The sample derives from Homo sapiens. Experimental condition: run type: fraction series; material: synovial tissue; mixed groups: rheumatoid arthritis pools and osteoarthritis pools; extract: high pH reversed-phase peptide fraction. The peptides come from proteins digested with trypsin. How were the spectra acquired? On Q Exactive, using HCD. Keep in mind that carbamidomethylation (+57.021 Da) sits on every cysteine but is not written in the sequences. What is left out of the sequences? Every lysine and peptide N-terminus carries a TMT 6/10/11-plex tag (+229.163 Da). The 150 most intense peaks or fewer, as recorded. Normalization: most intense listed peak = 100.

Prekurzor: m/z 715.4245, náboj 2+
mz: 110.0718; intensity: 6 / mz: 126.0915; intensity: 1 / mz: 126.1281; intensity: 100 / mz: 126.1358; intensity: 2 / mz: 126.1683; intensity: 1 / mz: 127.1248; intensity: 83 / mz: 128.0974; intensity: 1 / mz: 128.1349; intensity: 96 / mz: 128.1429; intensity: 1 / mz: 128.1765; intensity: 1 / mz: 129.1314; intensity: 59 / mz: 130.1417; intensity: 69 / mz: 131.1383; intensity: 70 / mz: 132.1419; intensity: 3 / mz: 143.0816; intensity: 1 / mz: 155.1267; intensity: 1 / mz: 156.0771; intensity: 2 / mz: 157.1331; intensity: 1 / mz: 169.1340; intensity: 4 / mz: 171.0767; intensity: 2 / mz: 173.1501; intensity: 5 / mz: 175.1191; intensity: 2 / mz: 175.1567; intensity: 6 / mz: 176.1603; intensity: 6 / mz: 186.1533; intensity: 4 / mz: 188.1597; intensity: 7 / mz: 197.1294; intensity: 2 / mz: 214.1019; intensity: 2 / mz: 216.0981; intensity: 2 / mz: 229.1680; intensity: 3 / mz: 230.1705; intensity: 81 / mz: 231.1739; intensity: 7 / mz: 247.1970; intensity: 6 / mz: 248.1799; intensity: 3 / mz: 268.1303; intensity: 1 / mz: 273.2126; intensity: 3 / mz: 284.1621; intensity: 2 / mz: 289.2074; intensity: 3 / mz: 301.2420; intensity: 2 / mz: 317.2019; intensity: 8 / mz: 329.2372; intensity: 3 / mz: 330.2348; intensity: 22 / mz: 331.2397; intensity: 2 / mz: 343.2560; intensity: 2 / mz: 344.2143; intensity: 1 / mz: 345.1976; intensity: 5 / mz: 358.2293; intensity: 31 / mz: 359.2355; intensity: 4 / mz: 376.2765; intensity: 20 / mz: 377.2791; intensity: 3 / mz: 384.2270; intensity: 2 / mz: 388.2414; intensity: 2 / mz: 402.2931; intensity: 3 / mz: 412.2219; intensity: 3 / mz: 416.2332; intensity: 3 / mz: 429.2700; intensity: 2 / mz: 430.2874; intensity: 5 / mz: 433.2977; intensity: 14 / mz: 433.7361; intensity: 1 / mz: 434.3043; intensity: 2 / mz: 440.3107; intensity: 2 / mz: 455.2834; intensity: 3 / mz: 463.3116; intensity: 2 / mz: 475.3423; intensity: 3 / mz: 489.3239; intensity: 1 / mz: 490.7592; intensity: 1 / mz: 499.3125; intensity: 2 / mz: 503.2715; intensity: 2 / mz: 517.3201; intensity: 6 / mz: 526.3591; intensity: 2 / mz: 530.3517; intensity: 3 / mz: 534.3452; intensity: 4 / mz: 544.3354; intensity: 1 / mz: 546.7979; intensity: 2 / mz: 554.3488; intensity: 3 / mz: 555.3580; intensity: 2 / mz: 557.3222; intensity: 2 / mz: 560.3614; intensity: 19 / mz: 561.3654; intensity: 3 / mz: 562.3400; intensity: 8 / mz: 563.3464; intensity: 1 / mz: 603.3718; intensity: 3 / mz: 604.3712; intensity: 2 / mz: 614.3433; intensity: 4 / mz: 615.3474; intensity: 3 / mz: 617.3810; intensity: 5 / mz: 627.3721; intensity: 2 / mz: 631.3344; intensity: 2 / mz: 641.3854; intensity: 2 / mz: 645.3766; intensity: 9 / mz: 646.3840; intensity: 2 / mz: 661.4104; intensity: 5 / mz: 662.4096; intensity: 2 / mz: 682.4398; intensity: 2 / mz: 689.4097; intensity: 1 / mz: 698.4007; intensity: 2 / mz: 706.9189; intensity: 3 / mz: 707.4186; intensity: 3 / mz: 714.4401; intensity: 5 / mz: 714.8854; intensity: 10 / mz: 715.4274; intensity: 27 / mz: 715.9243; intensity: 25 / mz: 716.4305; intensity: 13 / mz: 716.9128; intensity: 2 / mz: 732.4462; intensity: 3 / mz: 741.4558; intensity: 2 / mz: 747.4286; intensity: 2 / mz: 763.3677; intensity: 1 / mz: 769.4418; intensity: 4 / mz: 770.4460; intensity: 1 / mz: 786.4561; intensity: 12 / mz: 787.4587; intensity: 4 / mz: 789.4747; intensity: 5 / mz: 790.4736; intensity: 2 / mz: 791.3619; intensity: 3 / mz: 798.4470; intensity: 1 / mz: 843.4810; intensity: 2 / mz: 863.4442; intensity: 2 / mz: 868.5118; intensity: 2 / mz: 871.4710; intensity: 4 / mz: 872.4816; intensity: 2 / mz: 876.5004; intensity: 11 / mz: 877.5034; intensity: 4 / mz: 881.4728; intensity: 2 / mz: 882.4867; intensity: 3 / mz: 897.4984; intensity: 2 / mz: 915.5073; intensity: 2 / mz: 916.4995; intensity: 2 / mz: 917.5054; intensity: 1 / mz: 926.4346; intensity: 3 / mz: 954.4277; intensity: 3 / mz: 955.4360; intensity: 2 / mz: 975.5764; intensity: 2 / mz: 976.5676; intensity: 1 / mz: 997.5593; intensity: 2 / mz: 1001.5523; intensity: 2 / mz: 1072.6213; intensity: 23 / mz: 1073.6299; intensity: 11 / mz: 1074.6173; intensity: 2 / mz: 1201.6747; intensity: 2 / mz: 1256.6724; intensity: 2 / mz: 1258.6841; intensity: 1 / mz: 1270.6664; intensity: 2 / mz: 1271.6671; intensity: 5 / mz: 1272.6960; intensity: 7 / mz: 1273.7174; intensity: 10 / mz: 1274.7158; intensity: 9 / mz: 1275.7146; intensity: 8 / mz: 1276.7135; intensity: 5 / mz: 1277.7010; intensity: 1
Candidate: QPVSGAVEGK
Conf.: confident, 99%
PTMs: only the fixed ones; Elemental formula: C57[13C]8H110N14[15N]2O19; Theoretical neutral mass: 1428.8342 Da; Precursor mass error: +0.2 ppm; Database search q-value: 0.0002
Annotated peaks: {"126.1281": "reporter", "126.1358": "reporter", "127.1248": "reporter", "128.1349": "reporter", "128.1429": "reporter", "129.1314": "reporter", "130.1417": "reporter", "131.1383": "reporter", "132.1419": "reporter isotope", "216.0981": "SGA internal", "230.1705": "whole tag", "231.1739": "whole tag isotope", "284.1621": "PVS internal", "330.2348": "a1", "331.2397": "a1 isotope", "358.2293": "b1", "359.2355": "b1 isotope", "376.2765": "y1", "377.2791": "y1 isotope", "412.2219": "PVSGA internal", "433.2977": "y2", "434.3043": "y2 isotope", "455.2834": "b2", "526.3591": "a3", "544.3354": "y3-H2O", "554.3488": "b3", "562.3400": "y3", "563.3464": "y3 isotope", "641.3854": "b4", "661.4104": "y4", "662.4096": "y4 isotope", "698.4007": "b5", "706.9189": "p-NH3^2+", "707.4186": "p-NH3^2+ isotope", "715.4274": "p^2+", "715.9243": "p^2+ isotope", "716.4305": "p^2+ 2nd isotope", "732.4462": "y5", "769.4418": "b6", "770.4460": "b6 isotope", "789.4747": "y6", "790.4736": "y6 isotope", "868.5118": "b7", "876.5004": "y7", "877.5034": "y7 isotope", "975.5764": "y8", "997.5593": "b8", "1072.6213": "y9", "1073.6299": "y9 isotope"}